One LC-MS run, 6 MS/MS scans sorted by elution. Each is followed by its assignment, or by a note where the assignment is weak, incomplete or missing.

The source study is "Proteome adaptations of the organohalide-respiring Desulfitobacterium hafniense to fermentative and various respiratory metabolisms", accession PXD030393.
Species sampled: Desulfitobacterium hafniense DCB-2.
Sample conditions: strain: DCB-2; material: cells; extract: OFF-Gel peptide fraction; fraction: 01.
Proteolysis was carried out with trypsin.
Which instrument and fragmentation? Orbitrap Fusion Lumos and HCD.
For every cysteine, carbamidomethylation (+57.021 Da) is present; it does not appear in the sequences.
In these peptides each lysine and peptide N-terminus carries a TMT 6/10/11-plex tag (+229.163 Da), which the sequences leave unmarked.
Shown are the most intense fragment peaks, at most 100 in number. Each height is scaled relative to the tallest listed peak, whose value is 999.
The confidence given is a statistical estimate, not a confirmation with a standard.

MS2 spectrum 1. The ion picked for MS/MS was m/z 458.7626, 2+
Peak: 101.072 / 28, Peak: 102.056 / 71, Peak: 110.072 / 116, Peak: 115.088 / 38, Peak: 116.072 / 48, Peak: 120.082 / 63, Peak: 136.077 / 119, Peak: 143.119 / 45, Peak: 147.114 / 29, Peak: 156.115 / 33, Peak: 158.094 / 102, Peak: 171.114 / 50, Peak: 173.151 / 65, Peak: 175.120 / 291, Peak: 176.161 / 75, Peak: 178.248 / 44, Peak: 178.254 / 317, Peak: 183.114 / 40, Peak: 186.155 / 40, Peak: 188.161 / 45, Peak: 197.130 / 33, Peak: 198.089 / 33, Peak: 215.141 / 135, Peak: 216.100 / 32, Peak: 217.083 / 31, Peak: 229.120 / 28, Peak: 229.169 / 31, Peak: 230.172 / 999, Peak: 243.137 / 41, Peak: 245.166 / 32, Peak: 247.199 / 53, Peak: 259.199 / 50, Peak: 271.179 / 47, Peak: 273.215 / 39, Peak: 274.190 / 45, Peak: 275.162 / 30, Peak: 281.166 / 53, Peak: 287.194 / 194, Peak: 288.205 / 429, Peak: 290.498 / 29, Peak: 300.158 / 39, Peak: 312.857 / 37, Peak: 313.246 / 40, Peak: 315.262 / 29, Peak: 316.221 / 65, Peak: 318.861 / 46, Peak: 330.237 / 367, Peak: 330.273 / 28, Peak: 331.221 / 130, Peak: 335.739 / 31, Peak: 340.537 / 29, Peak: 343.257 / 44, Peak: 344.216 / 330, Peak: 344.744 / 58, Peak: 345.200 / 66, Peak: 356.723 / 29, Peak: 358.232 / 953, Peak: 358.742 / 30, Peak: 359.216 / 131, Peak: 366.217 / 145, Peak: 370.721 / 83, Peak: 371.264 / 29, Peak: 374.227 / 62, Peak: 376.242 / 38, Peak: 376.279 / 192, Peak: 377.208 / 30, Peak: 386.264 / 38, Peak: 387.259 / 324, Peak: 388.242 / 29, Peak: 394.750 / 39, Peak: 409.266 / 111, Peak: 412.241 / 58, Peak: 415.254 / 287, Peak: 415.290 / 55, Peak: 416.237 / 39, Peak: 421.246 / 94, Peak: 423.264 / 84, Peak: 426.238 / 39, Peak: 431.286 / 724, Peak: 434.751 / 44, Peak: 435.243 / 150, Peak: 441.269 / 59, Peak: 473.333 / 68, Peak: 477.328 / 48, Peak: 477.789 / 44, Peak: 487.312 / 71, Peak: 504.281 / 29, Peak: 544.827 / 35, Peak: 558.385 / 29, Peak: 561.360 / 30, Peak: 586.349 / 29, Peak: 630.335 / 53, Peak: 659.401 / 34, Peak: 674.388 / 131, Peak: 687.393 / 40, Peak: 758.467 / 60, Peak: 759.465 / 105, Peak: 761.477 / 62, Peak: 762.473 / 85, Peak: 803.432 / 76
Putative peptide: unidentified

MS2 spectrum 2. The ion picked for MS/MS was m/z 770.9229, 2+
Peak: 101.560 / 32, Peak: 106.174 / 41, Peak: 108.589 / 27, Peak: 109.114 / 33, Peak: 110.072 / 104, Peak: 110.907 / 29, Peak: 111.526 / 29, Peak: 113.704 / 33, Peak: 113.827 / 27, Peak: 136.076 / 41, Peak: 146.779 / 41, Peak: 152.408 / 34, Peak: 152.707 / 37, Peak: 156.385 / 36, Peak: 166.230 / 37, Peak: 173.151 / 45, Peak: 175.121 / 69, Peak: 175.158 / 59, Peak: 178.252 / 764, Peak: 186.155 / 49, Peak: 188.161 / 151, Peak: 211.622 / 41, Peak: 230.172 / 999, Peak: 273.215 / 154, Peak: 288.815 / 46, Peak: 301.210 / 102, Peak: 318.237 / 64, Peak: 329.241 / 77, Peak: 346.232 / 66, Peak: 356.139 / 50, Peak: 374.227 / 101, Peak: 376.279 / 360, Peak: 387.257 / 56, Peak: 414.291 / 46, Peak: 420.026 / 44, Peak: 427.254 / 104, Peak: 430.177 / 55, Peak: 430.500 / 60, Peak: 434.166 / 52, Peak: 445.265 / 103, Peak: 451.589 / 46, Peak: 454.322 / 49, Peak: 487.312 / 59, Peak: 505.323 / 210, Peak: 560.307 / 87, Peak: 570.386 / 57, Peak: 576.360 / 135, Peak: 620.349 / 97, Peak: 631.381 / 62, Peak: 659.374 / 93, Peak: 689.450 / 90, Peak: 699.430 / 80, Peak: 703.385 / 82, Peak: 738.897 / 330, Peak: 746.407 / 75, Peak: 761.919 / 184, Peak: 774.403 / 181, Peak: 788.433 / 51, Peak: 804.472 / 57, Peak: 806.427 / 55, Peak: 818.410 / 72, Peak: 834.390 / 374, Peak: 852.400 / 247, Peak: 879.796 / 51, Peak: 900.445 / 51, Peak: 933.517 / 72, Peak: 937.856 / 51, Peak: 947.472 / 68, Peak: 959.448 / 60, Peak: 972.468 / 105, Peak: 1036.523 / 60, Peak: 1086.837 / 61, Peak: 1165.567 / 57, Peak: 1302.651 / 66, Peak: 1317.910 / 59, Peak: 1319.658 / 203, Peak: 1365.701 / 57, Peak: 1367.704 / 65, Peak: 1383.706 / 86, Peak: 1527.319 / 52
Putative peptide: no peptide assigned

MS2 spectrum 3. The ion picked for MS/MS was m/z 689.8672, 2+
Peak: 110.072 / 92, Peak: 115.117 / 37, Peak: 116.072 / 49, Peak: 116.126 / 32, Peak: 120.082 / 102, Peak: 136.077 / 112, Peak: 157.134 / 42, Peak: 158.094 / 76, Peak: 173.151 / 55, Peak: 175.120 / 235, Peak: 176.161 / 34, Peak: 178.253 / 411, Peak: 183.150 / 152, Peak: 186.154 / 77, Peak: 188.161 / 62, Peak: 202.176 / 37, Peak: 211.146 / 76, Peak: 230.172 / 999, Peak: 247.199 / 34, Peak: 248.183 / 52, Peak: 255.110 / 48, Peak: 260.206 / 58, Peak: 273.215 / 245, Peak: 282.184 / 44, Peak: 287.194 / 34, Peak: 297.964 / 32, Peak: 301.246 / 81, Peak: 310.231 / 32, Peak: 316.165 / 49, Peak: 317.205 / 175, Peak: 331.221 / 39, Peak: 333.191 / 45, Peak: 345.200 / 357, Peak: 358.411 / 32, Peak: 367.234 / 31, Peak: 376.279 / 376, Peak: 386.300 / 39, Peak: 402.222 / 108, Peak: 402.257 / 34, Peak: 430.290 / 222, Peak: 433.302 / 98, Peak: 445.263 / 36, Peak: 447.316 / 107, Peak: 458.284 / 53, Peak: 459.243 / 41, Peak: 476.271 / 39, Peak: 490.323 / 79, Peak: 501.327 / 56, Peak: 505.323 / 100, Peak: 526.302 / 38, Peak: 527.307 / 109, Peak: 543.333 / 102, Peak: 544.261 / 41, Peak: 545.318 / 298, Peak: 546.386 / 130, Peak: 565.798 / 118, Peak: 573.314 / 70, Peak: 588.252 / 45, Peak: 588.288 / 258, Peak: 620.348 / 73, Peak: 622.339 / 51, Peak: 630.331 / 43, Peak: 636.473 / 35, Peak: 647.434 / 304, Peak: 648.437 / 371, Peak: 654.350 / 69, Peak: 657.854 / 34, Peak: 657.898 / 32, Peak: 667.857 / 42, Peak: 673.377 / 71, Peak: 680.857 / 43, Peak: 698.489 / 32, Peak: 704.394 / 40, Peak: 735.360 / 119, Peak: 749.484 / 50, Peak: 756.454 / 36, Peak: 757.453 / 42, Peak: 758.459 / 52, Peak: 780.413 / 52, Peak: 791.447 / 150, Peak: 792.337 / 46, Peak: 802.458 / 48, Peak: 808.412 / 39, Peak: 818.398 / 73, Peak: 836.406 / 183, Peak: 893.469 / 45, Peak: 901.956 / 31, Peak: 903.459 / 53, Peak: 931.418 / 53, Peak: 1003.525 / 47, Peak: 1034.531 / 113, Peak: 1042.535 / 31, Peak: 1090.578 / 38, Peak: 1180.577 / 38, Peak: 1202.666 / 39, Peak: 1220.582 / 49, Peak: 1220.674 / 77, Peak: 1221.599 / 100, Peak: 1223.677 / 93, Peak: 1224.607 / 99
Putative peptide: DQDFTPLASR (confidence 0.70)
Annotation: 120.08 -> immonium F, 158.09 -> y1-NH3, 175.12 -> y1, 230.17 -> intact tag, 282.18 -> int PLA, 316.17 -> y3-NH3, 317.21 -> a1, 333.19 -> y3, 345.20 -> b1, 445.26 -> a2, 526.30 -> y5-NH3, 543.33 -> y5, 588.29 -> b3, 680.86 -> prec-H2O++, 735.36 -> b4, 791.45 -> y7, 808.41 -> a5, 818.40 -> b5-H2O, 836.41 -> b5, 1034.53 -> y9

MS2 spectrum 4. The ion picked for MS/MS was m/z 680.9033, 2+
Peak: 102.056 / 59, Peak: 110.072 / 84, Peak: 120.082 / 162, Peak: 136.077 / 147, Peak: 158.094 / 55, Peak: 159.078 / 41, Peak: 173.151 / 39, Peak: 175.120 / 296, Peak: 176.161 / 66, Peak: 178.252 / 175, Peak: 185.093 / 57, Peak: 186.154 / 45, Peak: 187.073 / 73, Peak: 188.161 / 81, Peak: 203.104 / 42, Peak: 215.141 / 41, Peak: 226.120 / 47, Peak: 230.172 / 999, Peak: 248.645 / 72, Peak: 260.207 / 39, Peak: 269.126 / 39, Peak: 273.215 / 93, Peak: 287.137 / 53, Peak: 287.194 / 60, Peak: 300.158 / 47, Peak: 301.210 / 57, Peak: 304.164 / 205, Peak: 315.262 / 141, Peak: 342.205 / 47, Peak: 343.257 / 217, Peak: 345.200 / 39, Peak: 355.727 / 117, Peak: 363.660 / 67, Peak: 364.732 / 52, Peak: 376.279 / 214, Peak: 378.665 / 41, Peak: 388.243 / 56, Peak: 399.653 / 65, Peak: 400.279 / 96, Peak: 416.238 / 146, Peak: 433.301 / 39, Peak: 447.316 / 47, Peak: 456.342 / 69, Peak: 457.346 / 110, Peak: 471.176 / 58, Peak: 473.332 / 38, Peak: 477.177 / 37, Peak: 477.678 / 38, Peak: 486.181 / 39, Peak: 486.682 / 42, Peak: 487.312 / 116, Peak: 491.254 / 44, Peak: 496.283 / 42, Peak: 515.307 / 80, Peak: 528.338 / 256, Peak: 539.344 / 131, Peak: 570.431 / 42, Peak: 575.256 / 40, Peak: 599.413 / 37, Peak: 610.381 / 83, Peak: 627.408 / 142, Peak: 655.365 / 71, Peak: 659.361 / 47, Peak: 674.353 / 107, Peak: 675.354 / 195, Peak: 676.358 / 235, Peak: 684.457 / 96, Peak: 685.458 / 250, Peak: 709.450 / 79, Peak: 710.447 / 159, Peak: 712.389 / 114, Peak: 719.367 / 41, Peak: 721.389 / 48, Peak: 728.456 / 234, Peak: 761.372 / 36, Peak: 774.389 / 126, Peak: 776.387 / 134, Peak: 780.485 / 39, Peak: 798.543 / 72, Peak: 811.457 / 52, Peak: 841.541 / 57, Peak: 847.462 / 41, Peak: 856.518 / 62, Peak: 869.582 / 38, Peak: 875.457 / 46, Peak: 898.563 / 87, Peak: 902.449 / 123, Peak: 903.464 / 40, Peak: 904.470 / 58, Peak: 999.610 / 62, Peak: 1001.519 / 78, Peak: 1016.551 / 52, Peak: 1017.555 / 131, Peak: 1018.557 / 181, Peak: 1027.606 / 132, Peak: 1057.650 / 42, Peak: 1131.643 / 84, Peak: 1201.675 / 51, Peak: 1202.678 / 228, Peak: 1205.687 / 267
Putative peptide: AVQVTLGEITT (confidence 0.90)
Theoretical neutral mass: 1359.7812 Da
Share of listed intensity explained: 26%
Annotation: 102.06 -> y1-H2O, 203.10 -> y2-H2O, 230.17 -> intact tag, 273.22 -> a1, 301.21 -> b1, 400.28 -> b2, 528.34 -> b3, 599.41 -> a4, 610.38 -> b4-NH3, 627.41 -> b4, 710.45 -> b5-H2O, 728.46 -> b5, 841.54 -> b6, 898.56 -> b7, 999.61 -> a8, 1027.61 -> b8

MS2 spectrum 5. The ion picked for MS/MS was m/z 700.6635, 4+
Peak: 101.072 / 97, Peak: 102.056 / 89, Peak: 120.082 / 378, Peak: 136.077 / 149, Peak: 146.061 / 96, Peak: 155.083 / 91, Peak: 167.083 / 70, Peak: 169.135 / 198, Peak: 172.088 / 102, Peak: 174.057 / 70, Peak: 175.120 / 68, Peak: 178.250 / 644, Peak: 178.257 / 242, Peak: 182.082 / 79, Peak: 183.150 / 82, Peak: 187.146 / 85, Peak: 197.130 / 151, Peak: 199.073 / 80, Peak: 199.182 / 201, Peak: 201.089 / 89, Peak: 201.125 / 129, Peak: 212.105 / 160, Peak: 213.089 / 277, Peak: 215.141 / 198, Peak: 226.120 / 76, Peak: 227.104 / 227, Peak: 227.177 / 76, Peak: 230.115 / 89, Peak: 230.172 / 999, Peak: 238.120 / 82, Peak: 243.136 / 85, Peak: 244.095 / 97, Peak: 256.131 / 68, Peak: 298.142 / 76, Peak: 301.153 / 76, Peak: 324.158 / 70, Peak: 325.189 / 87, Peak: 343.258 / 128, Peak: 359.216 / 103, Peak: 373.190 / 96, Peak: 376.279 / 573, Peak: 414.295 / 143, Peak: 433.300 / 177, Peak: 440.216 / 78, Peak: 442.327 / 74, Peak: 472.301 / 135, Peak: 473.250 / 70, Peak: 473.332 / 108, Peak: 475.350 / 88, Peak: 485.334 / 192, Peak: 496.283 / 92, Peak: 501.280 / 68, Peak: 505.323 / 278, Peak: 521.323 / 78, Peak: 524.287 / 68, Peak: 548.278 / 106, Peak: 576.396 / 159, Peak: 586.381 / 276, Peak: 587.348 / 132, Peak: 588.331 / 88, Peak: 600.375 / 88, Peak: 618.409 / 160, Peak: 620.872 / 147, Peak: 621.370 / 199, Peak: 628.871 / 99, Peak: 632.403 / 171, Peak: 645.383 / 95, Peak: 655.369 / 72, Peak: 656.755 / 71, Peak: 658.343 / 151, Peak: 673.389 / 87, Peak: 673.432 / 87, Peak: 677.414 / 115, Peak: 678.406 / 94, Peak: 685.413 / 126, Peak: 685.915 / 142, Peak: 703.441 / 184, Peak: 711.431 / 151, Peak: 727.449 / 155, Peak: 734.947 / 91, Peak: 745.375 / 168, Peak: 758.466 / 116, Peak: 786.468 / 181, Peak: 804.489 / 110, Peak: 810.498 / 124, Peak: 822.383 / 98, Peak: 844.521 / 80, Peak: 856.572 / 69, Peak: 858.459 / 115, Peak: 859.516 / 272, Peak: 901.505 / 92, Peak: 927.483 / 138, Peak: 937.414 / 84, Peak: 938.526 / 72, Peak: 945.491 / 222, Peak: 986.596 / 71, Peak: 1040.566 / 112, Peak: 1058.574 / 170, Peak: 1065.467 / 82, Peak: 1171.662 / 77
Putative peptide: no reliable match

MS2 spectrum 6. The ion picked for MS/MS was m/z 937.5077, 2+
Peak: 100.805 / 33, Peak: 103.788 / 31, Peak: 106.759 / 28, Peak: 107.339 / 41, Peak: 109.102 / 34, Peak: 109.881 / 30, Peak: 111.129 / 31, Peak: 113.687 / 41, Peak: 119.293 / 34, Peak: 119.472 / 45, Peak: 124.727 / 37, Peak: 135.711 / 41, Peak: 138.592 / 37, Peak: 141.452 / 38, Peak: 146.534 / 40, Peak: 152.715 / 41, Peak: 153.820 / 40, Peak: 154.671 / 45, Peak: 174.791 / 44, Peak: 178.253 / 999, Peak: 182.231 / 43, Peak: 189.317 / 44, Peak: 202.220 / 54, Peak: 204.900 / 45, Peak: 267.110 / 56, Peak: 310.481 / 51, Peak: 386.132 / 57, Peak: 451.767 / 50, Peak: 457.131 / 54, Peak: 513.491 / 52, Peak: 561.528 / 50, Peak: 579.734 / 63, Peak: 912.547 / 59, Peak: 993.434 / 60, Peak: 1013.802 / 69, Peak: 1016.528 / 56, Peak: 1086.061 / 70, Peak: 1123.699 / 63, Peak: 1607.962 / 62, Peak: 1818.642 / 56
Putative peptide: no reliable match